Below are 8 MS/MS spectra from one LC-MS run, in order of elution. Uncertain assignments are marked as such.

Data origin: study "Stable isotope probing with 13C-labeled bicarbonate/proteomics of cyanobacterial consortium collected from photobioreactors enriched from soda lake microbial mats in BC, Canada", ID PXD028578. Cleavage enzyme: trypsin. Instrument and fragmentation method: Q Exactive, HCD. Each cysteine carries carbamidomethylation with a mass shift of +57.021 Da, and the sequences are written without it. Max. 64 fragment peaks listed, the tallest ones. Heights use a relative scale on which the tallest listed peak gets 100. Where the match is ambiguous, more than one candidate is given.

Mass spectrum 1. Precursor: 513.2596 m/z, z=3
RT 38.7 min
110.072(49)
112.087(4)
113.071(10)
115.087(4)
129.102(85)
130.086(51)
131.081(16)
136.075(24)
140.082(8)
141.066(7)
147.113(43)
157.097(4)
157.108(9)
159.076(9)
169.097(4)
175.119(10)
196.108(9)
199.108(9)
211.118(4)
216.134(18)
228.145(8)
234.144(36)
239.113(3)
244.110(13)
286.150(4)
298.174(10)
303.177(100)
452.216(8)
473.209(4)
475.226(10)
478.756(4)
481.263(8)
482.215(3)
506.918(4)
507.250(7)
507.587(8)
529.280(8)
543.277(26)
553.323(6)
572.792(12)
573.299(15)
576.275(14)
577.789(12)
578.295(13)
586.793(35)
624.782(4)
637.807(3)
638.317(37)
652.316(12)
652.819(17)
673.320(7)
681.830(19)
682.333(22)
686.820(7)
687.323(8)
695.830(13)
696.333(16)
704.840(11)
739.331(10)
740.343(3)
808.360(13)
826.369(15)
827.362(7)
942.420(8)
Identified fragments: 147.113 y1 +K | 452.216 y4 +SM[Oxidation]A | 942.420 y8 | 228.145 b2 +RA | 298.174 b5^2 +PNR | 478.756 b8^2 +PTY | 543.277 b9^2 +E | 586.793 b10^2 +S | 695.830 b12^2 +M[Oxidation]A | 129.102 y1-H2O | 130.086 y1-NH3 | 827.362 y7-H2O | 681.830 y12-H2O^2 | 211.118 b2-NH3 | 577.789 b10-H2O^2 | 686.820 b12-H2O^2 | 506.918 parent-H2O^3 | 507.250 parent-NH3^3 | 112.087 imm(R-NH3) | 136.075 imm(Y) | 507.587 parent-NH3^3+i | 578.295 b10-H2O^2+i | 682.333 y12-H2O^2+i | 687.323 b12-H2O^2+i | 696.333 b12^2+i
Possible identities:
#1 RAPNRPTYESM[Oxidation]AK at M+1 (confident)
PTMs: oxidation on M11 | Chemical formula: C64H105N21O21S | Matched intensity: 45%

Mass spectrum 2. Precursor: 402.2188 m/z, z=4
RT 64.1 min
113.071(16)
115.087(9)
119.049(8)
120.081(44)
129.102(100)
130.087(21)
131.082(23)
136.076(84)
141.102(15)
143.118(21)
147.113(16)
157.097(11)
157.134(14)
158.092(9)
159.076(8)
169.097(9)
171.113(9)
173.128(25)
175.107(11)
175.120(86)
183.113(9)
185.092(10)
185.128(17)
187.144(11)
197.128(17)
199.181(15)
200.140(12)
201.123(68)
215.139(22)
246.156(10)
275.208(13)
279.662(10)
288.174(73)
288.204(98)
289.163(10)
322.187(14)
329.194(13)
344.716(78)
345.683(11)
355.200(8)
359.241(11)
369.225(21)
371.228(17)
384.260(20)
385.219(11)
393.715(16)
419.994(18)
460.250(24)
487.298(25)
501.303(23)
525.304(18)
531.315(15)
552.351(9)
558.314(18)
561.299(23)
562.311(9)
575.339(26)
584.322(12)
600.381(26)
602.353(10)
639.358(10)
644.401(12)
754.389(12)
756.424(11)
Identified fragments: -
Possible identities: unassigned

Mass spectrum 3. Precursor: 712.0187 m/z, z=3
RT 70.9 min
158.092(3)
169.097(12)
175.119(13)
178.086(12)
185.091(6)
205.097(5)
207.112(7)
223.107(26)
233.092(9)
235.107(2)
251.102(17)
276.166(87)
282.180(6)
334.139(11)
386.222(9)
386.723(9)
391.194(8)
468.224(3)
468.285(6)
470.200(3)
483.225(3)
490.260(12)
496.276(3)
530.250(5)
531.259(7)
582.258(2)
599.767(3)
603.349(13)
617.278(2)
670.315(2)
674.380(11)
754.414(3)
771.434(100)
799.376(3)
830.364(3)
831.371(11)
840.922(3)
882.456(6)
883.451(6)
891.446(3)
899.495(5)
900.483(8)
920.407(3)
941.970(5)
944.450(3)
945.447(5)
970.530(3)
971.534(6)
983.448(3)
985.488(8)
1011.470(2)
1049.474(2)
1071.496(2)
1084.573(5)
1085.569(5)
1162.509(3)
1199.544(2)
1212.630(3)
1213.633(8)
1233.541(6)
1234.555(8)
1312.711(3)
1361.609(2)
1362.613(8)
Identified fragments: 175.119 y1 +R | 276.166 y2 +T | 391.194 y3 +D | 490.260 y4 +V | 603.349 y5 +L | 674.380 y6 +A | 771.434 y7 +P | 386.222 y7^2 | 899.495 y8 +Q | 970.530 y9 +A | 1084.573 y10 +N | 1212.630 y11 +Q | 251.102 b2 +YS | 920.407 b9 | 1162.509 b11 +QN | 1233.541 b12 +A | 617.278 b12^2 | 1361.609 b13 +Q | 158.092 y1-NH3 | 754.414 y7-NH3 | 882.456 y8-NH3 | 233.092 b2-H2O | 334.139 b3-H2O | 223.107 a2 | 169.097 internal-PA | 282.180 internal-PAL | 496.276 internal-PALVD | 386.723 y7^2+i | 971.534 y9+i | 1085.569 y10+i | 1213.633 y11+i | 1362.613 b13+i
Possible identities:
#1 YSTTGSSHVQNAQPALVDTR at M+2 (confident)
PTMs: none | Chemical formula: C89H142N28O33 | Matched intensity: 74%

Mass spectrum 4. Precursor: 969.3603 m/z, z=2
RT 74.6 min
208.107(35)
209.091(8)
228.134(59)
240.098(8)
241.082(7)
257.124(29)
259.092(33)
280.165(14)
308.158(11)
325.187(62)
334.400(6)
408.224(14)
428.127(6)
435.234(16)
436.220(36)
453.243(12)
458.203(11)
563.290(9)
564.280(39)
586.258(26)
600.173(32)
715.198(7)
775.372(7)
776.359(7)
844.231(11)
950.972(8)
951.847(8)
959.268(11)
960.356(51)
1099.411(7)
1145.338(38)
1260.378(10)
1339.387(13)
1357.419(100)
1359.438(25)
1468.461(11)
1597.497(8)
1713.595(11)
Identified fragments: 428.127 y3 +E[Cation:Na]EE | 600.173 y5 +GD | 715.198 y6 +D | 844.231 y7 +E | 959.268 y8 +D | 1145.338 y10 +AD | 1260.378 y11 +D | 1357.419 y12 +P | 325.187 b3 +QPV | 453.243 b4 +Q | 259.092 y2-H2O | 1339.387 y12-H2O | 1468.461 y13-NH3 | 208.107 b2-H2O | 209.091 b2-NH3 | 308.158 b3-NH3 | 435.234 b4-H2O | 436.220 b4-NH3 | 563.290 b5-H2O | 564.280 b5-NH3 | 775.372 b7-H2O | 776.359 b7-NH3 | 960.356 parent-H2O^2 | 228.134 internal-VQ | 257.124 internal-QQ
Possible identities:
#1 QPVQQPDADDEDGDEEE with a sodium ion in place of a proton (+21.982 Da); the site is not settled (fairly confident)

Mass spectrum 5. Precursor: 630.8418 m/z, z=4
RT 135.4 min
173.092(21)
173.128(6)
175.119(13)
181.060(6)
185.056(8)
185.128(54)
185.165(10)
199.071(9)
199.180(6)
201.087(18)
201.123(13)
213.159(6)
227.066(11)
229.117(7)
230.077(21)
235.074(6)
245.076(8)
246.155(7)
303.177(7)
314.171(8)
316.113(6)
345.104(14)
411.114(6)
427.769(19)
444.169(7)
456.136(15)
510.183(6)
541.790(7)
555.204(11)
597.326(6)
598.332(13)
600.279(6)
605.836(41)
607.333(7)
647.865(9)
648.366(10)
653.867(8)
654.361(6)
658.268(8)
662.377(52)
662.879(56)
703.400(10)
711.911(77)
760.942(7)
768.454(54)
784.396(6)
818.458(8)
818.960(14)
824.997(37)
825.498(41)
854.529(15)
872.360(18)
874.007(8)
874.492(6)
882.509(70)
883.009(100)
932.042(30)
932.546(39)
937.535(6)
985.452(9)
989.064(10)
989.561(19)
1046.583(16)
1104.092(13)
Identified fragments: 854.529 y7 | 427.769 y7^2 | 605.836 y11^2 | 662.377 y12^2 +L | 711.911 y13^2 +V | 768.454 y14^2 +L | 824.997 y15^2 +L | 882.509 y16^2 +D | 932.042 y17^2 +V | 989.561 y18^2 +N[Deamidated] | 1046.583 y19^2 +N | 1104.092 y20^2 +D | 185.128 b2 +LA | 314.171 b3 +E | 658.268 b6 +DNN[Deamidated] | 872.360 b8 +VD | 985.452 b9 +L | 201.123 y2-NH3 | 597.326 y11-NH3^2 | 653.867 y12-NH3^2 | 703.400 y13-NH3^2 | 173.092 internal-AE-CO | 185.165 internal-LV-CO | 201.087 internal-AE | 213.159 internal-LV | 227.066 internal-ED-H2O | 229.117 internal-DL | 230.077 internal-DN | 245.076 internal-ED | 316.113 internal-AED | 345.104 internal-DNN[Deamidated] | 444.169 internal-DNN[Deamidated]V | 662.879 y12^2+i | 825.498 y15^2+i | 883.009 y16^2+i | 932.546 y17^2+i
Possible identities:
#1 LAEDNN[Deamidated]VDLLVLGSPDRRPNIAK (tentative)
#2 LAEDN[Deamidated]NVDLLVLGSPDRRPNIAK (tentative)
The site of the modification is ambiguous.

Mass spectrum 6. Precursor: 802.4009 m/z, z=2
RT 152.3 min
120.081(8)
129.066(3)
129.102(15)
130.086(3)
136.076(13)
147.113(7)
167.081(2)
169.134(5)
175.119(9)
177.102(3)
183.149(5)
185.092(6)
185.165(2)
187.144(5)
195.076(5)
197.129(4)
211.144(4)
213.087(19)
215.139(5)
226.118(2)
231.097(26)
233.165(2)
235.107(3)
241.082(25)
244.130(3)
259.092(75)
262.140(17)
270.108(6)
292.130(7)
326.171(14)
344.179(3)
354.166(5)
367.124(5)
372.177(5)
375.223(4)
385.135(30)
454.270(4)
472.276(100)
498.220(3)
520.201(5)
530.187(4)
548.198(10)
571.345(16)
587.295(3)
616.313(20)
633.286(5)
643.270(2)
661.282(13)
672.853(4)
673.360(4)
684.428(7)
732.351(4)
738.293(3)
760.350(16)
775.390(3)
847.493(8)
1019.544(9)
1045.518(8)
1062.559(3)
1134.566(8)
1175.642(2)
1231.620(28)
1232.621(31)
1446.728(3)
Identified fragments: 147.113 y1 +K | 262.140 y2 +D | 375.223 y3 +L | 472.276 y4 +P | 571.345 y5 +V | 684.428 y6 +I | 847.493 y7 +Y | 1019.544 y9 +GD | 1134.566 y10 +D | 1231.620 y11 +P | 616.313 y11^2 | 672.853 y12^2 +L | 259.092 b2 +EE | 372.177 b3 +L | 129.102 y1-H2O | 130.086 y1-NH3 | 244.130 y2-H2O | 454.270 y4-H2O | 241.082 b2-H2O | 354.166 b3-H2O | 738.293 b7-H2O | 231.097 a2 | 344.179 a3 | 169.134 internal-VP-CO | 183.149 internal-LP-CO | 185.092 internal-PD-CO | 197.129 internal-VP | 211.144 internal-LP | 213.087 internal-PD | 270.108 internal-PDG | 326.171 internal-LPD | 385.135 internal-PDGD | 548.198 internal-PDGDY | 661.282 internal-PDGDYI | 136.076 imm(Y) | 673.360 y12^2+i | 1232.621 y11+i
Possible identities:
#1 EELPDGDYIVPLDK at M+1 (confident)
PTMs: none | Chemical formula: C72H111N15O26 | Matched intensity: 82%

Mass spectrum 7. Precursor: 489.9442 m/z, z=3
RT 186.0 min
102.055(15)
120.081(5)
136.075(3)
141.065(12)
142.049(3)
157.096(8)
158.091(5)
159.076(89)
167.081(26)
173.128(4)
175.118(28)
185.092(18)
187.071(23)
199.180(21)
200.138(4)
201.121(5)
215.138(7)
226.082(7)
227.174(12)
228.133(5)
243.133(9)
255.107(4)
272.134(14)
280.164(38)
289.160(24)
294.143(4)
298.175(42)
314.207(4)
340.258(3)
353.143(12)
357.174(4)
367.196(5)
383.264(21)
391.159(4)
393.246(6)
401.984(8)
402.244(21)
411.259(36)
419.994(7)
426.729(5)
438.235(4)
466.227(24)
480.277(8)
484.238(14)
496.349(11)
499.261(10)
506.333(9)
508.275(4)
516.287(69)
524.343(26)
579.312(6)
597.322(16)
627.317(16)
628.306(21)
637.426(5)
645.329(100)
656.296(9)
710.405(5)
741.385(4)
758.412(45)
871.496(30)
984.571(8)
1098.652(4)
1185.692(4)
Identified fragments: -
Possible identities: unassigned

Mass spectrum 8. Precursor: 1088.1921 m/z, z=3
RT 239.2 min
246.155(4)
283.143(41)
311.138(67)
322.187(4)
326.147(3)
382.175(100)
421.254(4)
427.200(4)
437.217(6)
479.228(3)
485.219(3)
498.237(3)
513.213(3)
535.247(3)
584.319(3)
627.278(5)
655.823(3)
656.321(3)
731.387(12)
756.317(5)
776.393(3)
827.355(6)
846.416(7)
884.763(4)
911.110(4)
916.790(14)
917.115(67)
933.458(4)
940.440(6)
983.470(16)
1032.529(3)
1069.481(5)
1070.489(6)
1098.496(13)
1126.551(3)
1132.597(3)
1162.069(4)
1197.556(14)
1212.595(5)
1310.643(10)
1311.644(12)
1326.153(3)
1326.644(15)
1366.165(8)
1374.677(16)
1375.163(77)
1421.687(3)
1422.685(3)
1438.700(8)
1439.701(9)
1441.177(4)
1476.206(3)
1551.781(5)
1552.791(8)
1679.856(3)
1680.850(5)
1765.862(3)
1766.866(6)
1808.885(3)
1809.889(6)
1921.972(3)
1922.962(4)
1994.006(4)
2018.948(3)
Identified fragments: 322.187 y2 +FR | 421.254 y3 +V | 584.319 y4 +Y | 731.387 y5 +F | 846.416 y6 +D | 983.470 y7 +H | 1098.496 y8 +D | 1197.556 y9 +V | 1310.643 y10 +L | 655.823 y10^2 | 1438.700 y11 +Q | 1551.781 y12 +L | 776.393 y12^2 | 1680.850 y13 +Q[Deamidated] | 1809.889 y14 +E | 1922.962 y15 +L | 1994.006 y16 +A | 1126.551 y18^2 +EE | 1162.069 y19^2 +A | 1212.595 y20^2 +T | 1326.644 y22^2 +PM | 1375.163 y23^2 +P | 1476.206 y25^2 +AM | 311.138 b2 +YF | 382.175 b3 +A | 513.213 b4 +M | 1421.687 y11-NH3 | 1366.165 y23-H2O^2 | 283.143 a2 | 485.219 a4 | 427.200 internal-PPMT | 498.237 internal-PPMTA | 627.278 internal-PPMTAE | 656.321 y10^2+i | 1311.644 y10+i | 1422.685 y11-NH3+i | 1439.701 y11+i | 1552.791 y12+i
Possible identities:
#1 YFAMPPMTAEEALEQ[Deamidated]LQLVDHDFYVFR at M+1 (fairly confident)
#2 YFAMPPMTAEEALEQLQ[Deamidated]LVDHDFYVFR at M+1 (doubtful)
PTMs: deamidation on Q15 | Chemical formula: C151H217N33O44S2 | Matched intensity: 72%